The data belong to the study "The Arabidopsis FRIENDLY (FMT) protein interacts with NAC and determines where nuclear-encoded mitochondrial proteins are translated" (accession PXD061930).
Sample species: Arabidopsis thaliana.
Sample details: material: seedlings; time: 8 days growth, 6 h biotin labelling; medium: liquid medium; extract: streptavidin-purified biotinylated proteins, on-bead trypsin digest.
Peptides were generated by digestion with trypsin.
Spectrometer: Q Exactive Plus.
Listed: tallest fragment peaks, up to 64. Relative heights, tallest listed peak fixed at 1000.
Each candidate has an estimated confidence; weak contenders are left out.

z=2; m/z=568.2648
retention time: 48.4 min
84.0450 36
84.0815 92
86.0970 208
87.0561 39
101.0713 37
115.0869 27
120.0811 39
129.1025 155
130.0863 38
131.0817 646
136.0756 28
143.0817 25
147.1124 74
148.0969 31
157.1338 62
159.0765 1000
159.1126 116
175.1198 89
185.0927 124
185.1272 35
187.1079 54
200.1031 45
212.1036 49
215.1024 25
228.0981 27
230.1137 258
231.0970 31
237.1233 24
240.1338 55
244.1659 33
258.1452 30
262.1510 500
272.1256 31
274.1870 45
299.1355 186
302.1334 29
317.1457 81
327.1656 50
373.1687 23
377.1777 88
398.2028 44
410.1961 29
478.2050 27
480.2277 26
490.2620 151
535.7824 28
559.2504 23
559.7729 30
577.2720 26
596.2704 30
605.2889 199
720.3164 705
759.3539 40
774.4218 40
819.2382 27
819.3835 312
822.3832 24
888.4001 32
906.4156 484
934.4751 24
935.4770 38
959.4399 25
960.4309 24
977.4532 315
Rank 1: SAASVDDIDSR (0.99)
Elemental formula: C44H74N14O21 | Mass error: -0.2 ppm | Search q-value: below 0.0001
Ions assigned: y(1)+ = 175.1198 | y(2)+ = 262.1510 | y(3)+ = 377.1777 | y(4)+ = 490.2620 | y(5)+ = 605.2889 | y(6)+ = 720.3164 | y(7)+ = 819.3835 | y(7)++ = 410.1961 | y(8)+ = 906.4156 | y(9)+ = 977.4532 | b(2)+ = 159.0765 | b(3)+ = 230.1137 | b(4)+ = 317.1457 | b(8)+ = 759.3539 | y(8)-H2O+ = 888.4001 | y(9)-H2O+ = 959.4399 | y(9)-NH3+ = 960.4309 | y(9)-H2O++ = 480.2277 | b(3)-H2O+ = 212.1036 | b(4)-H2O+ = 299.1355 | b(5)-H2O+ = 398.2028 | a(2)+ = 131.0817 | internal AA-CO = 115.0869 | internal AA = 143.0817 | internal SV-CO = 159.1126 | internal SV = 187.1079 | internal VD = 215.1024 | internal ASV-H2O = 240.1338 | internal ASV = 258.1452 | internal SVD = 302.1334 | internal ASVD = 373.1687 | immonium L/I = 86.0970